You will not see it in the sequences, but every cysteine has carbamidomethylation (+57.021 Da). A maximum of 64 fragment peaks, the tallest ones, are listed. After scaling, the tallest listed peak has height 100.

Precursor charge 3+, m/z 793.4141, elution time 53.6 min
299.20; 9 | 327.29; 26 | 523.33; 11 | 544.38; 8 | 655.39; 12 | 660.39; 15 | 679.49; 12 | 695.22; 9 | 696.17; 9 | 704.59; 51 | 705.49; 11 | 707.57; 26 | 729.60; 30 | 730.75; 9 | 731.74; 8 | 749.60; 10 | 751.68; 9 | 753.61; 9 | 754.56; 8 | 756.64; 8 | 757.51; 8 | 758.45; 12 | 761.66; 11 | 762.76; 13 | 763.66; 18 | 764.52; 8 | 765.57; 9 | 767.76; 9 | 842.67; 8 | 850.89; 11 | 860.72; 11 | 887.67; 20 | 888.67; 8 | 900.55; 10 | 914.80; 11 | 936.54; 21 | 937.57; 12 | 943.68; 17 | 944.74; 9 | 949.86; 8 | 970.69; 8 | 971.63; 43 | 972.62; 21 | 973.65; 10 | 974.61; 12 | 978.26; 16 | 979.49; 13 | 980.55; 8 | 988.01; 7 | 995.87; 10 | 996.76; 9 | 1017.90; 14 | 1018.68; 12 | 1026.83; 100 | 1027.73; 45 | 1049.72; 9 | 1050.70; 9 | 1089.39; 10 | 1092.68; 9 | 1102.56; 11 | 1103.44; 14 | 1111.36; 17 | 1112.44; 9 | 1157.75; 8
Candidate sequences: unassigned
Measured neutral mass: 2377.220 Da

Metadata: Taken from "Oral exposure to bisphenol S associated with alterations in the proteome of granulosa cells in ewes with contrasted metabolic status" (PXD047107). The sample comes from Ovis aries. Experimental condition: strain: Ile-de-France; material: granulosa cells from preovulatory follicles; fraction: gel band 1. Cleaved with trypsin. These spectra were measured on LTQ Orbitrap Velos. Fragment tolerance: 0.5 m/z.